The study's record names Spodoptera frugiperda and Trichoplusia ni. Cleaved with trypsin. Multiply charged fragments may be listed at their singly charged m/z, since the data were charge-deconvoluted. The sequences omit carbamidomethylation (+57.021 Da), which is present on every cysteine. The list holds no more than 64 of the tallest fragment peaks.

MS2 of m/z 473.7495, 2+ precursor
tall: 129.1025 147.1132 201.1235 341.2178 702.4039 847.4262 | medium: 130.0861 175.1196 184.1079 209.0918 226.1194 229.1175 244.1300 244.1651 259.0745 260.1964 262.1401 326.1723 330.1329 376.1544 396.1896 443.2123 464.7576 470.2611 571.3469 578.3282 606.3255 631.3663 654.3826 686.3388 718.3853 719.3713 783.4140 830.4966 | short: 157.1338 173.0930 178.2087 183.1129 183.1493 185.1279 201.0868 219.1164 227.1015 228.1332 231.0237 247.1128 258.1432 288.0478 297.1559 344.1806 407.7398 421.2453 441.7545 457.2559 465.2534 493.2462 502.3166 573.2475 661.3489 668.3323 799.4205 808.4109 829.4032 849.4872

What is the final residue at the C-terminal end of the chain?
Lysine, i.e. K.

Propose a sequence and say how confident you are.
VEM[Oxidation]VPIDK (prob. 0.98)

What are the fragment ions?
- 129.1025: y1-H2O
- 201.1235: a2
- 147.1132: y1
- 847.4262: y7
- 262.1401: y2
- 718.3853: y6
- 229.1175: b2
- 326.1723: PID internal
- 571.3469: y5
- 130.0861: y1-NH3
- 376.1544: b3
- 244.1300: y2-H2O
- 654.3826: y6-CH4SO
- 441.7545: precursor-CH4SO²⁺

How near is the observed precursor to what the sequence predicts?
Theoretical m/z = 473.7493, thus error = +0.3 ppm.

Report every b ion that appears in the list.
b2 and b3.